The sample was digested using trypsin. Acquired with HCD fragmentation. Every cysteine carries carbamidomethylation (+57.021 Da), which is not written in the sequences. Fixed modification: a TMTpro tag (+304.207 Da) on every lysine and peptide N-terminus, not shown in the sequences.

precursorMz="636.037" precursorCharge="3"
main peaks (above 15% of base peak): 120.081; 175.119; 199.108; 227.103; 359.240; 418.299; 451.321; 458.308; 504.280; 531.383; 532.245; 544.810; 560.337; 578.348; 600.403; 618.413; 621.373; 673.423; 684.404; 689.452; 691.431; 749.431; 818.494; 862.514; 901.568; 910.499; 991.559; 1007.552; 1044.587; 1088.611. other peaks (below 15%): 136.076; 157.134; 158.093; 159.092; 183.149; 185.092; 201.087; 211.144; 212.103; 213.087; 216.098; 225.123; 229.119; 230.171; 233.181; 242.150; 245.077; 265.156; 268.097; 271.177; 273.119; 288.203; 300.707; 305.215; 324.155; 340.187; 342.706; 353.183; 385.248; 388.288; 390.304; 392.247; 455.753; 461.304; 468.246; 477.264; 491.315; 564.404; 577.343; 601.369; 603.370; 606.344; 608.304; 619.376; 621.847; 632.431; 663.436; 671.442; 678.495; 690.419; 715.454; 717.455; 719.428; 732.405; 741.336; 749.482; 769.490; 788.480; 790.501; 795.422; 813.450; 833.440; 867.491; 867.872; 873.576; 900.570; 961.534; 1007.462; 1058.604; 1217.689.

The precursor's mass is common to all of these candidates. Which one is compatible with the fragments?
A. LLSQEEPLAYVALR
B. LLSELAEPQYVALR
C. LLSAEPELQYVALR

Candidate C, LLSAEPELQYVALR.

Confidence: very high, 99%
What each peak is:
175.12 → y1 +R
288.20 → y2 +L
359.24 → y3 +A
458.31 → y4 +V
621.37 → y5 +Y
749.43 → y6 +Q
862.51 → y7 +L
991.56 → y8 +E
1088.61 → y9 +P
544.81 → y9²⁺
418.30 → b1 +L
531.38 → b2 +L
618.41 → b3 +S
689.45 → b4 +A
818.49 → b5 +E
1044.59 → b7 +PE
158.09 → y1-NH3
271.18 → y2-NH3
732.41 → y6-NH3
600.40 → b3-H2O
671.44 → b4-H2O
390.30 → a1
790.50 → a5
340.19 → int(PEL)
468.25 → int(PELQ)
504.28 → int(LQYV)
136.08 → imm(Y)
305.22 → cleaved tag